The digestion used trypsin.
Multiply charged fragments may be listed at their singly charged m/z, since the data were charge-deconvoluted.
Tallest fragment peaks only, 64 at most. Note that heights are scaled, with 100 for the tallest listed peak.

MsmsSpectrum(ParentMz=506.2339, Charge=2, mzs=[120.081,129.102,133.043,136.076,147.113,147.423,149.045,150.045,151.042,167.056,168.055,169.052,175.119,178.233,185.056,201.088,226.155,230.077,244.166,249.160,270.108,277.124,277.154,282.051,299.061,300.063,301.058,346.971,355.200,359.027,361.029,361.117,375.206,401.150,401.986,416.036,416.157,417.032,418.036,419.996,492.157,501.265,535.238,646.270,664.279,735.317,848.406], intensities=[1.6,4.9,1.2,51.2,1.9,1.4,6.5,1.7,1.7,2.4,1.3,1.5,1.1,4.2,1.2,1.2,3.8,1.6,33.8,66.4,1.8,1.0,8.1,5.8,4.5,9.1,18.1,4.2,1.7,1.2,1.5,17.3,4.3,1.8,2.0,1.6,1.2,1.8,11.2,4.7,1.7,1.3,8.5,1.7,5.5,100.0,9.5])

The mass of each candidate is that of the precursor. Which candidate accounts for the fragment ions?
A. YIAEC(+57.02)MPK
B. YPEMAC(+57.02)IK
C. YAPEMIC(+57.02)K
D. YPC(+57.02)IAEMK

A, sequence YIAEC(+57.02)MPK.

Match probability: 99%
Peak annotations: 735.317 y6, 249.160 a2, 136.076 imm Y, 244.166 y2, 361.117 AEC(+57.02) internal, 848.406 y7, 535.238 y4, 277.154 b2, 664.279 y5, 129.102 y1-H2O, 375.206 y3, 226.155 y2-H2O, 147.113 y1, 646.270 y5-H2O, 492.157 AEC(+57.02)M internal, 133.043 imm C(cam), 201.088 AE internal